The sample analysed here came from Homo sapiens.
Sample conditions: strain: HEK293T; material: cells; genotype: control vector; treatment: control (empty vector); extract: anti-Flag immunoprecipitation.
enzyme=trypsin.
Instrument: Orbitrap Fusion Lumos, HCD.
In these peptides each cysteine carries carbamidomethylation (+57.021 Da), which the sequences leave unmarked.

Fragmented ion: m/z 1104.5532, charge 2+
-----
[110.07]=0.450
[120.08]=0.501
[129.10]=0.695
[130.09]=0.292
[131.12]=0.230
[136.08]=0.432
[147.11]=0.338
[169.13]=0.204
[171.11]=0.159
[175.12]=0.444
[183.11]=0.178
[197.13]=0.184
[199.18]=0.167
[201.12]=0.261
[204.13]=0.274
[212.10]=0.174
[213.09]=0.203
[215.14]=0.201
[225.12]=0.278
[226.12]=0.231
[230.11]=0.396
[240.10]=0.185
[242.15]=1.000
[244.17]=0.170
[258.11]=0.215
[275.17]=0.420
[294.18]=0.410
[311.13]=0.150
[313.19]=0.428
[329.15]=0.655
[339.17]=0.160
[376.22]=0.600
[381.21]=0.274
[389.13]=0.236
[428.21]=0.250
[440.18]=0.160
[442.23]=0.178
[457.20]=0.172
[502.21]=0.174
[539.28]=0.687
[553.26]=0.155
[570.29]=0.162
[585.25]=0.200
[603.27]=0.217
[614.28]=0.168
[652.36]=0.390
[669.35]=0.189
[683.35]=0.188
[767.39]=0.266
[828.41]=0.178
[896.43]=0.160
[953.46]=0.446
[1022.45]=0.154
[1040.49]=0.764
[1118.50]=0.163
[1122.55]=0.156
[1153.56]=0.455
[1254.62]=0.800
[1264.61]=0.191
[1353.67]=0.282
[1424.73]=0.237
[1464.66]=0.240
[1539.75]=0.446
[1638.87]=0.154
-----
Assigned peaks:
147.11 → y1 +K
204.13 → y2 +G
275.17 → y3 +A
376.22 → y4 +T
539.28 → y5 +Y
652.36 → y6 +I
767.39 → y7 +D
896.43 → y8 +E
953.46 → y9 +G
1040.49 → y10 +S
1153.56 → y11 +L
1254.62 → y12 +T
1353.67 → y13 +V
1424.73 → y14 +A
1539.75 → y15 +D
242.15 → b2 +IQ
313.19 → b3 +A
442.23 → b4 +E
570.29 → b5 +Q
669.35 → b6 +V
129.10 → y1-18
130.09 → y1-17
225.12 → b2-17
553.26 → b5-17
171.11 → int. AV
183.11 → int. VT-18
197.13 → int. TL-18
201.12 → int. VT
212.10 → int. TAG-18
215.14 → int. TL
230.11 → int. TAG
240.10 → int. EQ-18
258.11 → int. EQ
311.13 → int. QAE-18
329.15 → int. QAE
389.13 → int. SGED
428.21 → int. AEQV
457.20 → int. QAEQ
136.08 → immonium Y
Candidates:
1. IQAEQVDAVTLSGEDIYTAGK [confident, 99%]
Elemental formula: C95H154N24O36; Monoisotopic mass: 2207.0958 Da; Error: -1.8 ppm; Explained intensity: 70%; Cleavages seen: 19 of 20; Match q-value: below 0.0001; Protein: Melanotransferrin (MELTF, P08582); Location: 410-430; Measured neutral mass: 2207.092 Da